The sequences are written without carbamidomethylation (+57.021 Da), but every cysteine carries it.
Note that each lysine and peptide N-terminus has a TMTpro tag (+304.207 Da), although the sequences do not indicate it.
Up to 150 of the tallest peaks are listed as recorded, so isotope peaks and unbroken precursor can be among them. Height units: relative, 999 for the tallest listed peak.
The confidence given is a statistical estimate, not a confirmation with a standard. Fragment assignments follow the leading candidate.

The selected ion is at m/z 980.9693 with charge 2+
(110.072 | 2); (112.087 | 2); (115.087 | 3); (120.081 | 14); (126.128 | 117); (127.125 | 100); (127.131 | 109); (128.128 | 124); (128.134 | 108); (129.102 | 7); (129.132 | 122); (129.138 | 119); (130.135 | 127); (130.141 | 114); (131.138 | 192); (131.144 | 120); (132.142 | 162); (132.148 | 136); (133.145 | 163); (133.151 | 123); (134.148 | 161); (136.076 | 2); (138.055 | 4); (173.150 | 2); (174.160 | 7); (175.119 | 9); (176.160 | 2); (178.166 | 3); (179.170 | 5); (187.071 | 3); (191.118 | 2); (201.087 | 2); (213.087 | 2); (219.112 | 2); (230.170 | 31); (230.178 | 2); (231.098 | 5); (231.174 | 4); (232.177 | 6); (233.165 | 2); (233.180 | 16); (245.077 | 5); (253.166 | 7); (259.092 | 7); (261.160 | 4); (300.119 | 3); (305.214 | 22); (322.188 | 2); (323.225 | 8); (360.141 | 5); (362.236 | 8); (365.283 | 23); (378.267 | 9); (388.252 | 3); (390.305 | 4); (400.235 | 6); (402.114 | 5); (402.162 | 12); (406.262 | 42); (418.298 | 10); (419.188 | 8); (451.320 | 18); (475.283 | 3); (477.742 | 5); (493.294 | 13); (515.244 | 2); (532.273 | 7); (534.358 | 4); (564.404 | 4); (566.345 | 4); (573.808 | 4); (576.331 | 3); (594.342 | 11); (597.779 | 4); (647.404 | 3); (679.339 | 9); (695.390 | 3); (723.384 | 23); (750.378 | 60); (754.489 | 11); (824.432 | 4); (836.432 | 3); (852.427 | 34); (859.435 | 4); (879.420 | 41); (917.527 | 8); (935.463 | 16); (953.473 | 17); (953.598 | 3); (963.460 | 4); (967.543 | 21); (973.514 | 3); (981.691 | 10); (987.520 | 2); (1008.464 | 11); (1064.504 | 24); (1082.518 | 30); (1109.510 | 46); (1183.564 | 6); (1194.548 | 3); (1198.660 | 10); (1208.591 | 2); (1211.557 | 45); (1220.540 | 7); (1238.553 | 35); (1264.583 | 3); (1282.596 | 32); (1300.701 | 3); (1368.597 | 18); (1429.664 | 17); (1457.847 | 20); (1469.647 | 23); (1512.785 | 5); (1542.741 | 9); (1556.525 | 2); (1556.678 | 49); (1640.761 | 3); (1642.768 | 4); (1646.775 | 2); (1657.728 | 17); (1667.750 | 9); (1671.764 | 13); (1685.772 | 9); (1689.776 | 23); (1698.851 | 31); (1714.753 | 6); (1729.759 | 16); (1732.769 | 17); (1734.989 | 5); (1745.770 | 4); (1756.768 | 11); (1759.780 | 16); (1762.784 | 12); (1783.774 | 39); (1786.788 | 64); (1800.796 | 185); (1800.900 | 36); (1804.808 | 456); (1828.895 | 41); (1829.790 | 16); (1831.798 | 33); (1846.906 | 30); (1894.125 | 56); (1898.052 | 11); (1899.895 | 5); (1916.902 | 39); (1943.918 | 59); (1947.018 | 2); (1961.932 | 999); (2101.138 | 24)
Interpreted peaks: 419.188 y3 | 532.273 y4 | 679.339 y5 | 750.378 y6 | 879.420 y7 | 1008.464 y8 | 1109.510 y9 | 1238.553 y10 | 406.262 b1 | 493.294 b2 | 594.342 b3 | 723.384 b4 | 852.427 b5 | 953.473 b6 | 1082.518 b7 | 1211.557 b8 | 1282.596 b9 | 1429.664 b10 | 1542.741 b11 | 1698.851 b12 | 245.077 y2-18 | 402.162 y3-17 | 515.244 y4-17 | 1220.540 y10-18 | 475.283 b2-18 | 576.331 b3-18 | 935.463 b6-18 | 1064.504 b7-18 | 1264.583 b9-18 | 378.267 a1 | 566.345 a3 | 695.390 a4 | 824.432 a5 | 1183.564 a8 | 112.087 imm R-17 | 120.081 imm F | 305.214 tag ion | 126.128 tag reporter | 127.125 tag reporter | 127.131 tag reporter | 128.128 tag reporter | 128.134 tag reporter | 129.132 tag reporter | 129.138 tag reporter | 130.135 tag reporter | 130.141 tag reporter | 131.138 tag reporter | 131.144 tag reporter | 132.142 tag reporter | 132.148 tag reporter | 133.145 tag reporter | 133.151 tag reporter | 134.148 tag reporter
Sequences that fit:
1) TSTEETEEAFLRED (confident, 99%)
Intensity explained: 50%; Protein match: Direct IAP-binding protein with low pI (DIABLO, A0A9F2MX15); Species: Python bivittatus; Measured neutral mass: 1959.924 Da; Residues the ladder does not order: E13-D14

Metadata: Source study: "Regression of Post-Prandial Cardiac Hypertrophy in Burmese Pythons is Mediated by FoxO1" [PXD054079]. The sample is from Python bivittatus. Experimental condition: material: heart ventricle tissue; mixed: pooled feeding timepoints (TMT multiplex). The peptides result from digestion with trypsin. Acquired on Q Exactive HF-X. Where isotope peaks gave a fragment's charge, it was converted to its singly charged m/z.